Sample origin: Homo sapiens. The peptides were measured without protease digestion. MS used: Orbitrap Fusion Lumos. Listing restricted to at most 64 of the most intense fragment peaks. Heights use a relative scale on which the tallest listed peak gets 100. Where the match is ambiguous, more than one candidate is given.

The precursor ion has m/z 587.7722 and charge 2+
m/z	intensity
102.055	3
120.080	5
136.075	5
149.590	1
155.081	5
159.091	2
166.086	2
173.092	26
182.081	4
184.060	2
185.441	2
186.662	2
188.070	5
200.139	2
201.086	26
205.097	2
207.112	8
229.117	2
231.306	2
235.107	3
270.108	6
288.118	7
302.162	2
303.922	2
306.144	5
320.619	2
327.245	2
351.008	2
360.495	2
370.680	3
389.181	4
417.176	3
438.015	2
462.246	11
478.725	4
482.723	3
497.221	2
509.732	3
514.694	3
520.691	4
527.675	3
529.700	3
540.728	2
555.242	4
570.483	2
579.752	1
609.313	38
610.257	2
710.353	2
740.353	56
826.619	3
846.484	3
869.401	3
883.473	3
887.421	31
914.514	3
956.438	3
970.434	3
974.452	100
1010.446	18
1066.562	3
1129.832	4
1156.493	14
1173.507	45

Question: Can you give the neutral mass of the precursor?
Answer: Subtract 1.00728 from the m/z and multiply the result by 2: 1173.530 Da.

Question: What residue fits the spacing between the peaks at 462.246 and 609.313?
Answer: Peak-to-peak difference 147.067; matches phenylalanine (F), residue mass 147.068.

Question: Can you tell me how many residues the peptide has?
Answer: The peptide is 9 residues long.

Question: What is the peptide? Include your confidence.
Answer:
1. AESFMFRTW	high, 99%

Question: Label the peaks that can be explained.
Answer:
974.45: y7
740.35: y5
609.31: y4
887.42: y6
173.09: a2
201.09: b2
462.25: y3
207.11: internal SF-CO
288.12: b3
270.11: b3-H2O
120.08: imm(F)
306.14: y2
478.73: y7-H2O 2+
869.40: b7
956.44: y7-H2O
235.11: internal SF
417.18: b4-H2O
370.68: y5 2+
970.43: b8
102.06: imm(E)
205.10: y1
159.09: imm(W)

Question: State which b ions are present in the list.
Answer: b2, b3, b7 and b8.

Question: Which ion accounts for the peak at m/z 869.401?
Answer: The signal at m/z 869.401 corresponds to b7, namely the first 7 residues (AESFMFR), charge 1+.

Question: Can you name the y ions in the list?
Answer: y1, y2, y3, y4, y5, y6 and y7.

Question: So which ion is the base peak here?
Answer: Identity of m/z 974.452: y7 - the last 7 residues (SFMFRTW), charge 1+.